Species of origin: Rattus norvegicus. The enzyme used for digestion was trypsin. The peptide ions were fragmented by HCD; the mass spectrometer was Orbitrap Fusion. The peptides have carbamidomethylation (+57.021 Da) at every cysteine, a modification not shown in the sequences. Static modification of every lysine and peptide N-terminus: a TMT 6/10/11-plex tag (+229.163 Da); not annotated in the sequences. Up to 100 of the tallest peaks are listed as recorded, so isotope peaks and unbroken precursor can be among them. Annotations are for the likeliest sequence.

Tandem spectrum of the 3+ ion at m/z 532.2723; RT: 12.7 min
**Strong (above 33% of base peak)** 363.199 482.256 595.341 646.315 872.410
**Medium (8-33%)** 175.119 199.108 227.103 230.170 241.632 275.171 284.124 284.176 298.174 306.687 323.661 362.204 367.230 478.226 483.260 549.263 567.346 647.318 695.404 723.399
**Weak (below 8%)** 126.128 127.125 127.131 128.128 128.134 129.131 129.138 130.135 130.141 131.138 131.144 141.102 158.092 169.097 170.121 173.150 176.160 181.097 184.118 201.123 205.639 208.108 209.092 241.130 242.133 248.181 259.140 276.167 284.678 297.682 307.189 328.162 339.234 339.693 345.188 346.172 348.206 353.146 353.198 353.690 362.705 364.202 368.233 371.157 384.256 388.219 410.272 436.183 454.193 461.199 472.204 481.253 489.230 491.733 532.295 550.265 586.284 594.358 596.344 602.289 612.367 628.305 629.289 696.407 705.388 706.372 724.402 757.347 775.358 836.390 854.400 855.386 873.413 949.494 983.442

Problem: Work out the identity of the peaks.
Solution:
b2: 482.256
y6: 646.315
b3: 595.341
y8: 872.410
y3: 363.199
b4: 723.399
b2++: 241.632
b1: 367.230
internal-PE-CO: 199.108
y5: 549.263
internal-PE: 227.103
b4++: 362.204
y6 M+1: 647.318
y1: 175.119
intact tag: 230.170
y6++: 323.661
y4: 478.226
internal-PAD: 284.124
a4: 695.404
b3++: 298.174
a3: 567.346
b2 M+1: 483.260
y6-NH3: 629.289
y8 M+1: 873.413
y7-H2O: 757.347
b1++: 184.118
b4-NH3++: 353.690
y7: 775.358
b4 M+1: 724.402
b3 M+1: 596.344
y1-NH3: 158.092
a1: 339.234
tag reporter: 130.135
internal-PADS: 371.157
y6-H2O: 628.305
internal-PA-CO: 141.102
tag reporter: 127.131
tag reporter: 130.141
tag reporter: 129.131
tag reporter: 131.138
tag reporter: 131.144
tag reporter: 128.128
internal-PE-H2O: 209.092
y4-NH3: 461.199
tag reporter: 128.134
y2-NH3: 259.140
tag reporter: 127.125
y3 M+1: 364.202
y2: 276.167
tag reporter: 126.128
tag reporter: 129.138
y9-NH3: 983.442
y3-NH3: 346.172
internal-PA: 169.097
y3-H2O: 345.188
b2++ M+1: 242.133
y9-H2O++: 491.733
y5 M+1: 550.265
y8-NH3: 855.386
b4-H2O++: 353.198
b4++ M+1: 362.705
y8-H2O: 854.400
b1 M+1: 368.233
b4-NH3: 706.372
internal-PADST: 472.204
a4 M+1: 696.407
b4-H2O: 705.388
b6: 949.494

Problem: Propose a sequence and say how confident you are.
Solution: HDLQPEPADSTR - 99%